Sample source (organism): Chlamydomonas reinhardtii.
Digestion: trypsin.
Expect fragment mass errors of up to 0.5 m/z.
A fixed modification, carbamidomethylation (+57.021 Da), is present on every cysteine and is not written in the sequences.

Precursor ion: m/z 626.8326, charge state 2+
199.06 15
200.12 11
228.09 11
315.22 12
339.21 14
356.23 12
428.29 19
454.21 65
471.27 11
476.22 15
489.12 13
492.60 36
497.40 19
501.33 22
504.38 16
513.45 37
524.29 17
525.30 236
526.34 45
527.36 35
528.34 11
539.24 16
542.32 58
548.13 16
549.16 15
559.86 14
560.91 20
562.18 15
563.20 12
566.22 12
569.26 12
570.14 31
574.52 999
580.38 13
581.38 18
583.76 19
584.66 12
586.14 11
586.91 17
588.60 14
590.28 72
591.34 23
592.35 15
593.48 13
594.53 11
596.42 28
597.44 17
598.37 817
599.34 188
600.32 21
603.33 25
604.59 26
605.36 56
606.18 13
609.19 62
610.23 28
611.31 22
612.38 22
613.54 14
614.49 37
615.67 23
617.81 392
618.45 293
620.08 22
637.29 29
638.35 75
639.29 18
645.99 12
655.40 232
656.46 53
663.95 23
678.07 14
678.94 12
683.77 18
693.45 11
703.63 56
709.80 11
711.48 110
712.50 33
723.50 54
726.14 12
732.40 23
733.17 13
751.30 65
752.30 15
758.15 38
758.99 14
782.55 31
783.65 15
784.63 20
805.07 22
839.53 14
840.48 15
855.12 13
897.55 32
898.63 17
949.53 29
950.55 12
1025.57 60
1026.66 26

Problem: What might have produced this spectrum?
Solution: QVQDALPPAGTR
Estimated confidence: high
Close rivals: none

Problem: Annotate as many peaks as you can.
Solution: [(454.21, "b4-NH3"), (501.33, "y5"), (513.45, "y10++"), (525.30, "b5-NH3"), (526.34, "b5-NH3 13C"), (542.32, "b5"), (598.37, "y6"), (599.34, "y6 13C"), (617.81, "prec-H2O++"), (637.29, "b6-H2O"), (638.35, "b6-NH3"), (639.29, "b6-NH3 13C"), (655.40, "b6"), (656.46, "b6 13C"), (711.48, "y7"), (712.50, "y7 13C"), (782.55, "y8"), (783.65, "y8 13C"), (897.55, "y9"), (898.63, "y9 13C"), (949.53, "a10"), (1025.57, "y10"), (1026.66, "y10 13C")]

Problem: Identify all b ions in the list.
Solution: b5 and b6.

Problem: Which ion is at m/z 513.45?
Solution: Identity of m/z 513.45: y10++ - the last 10 residues (QDALPPAGTR), charge 2+.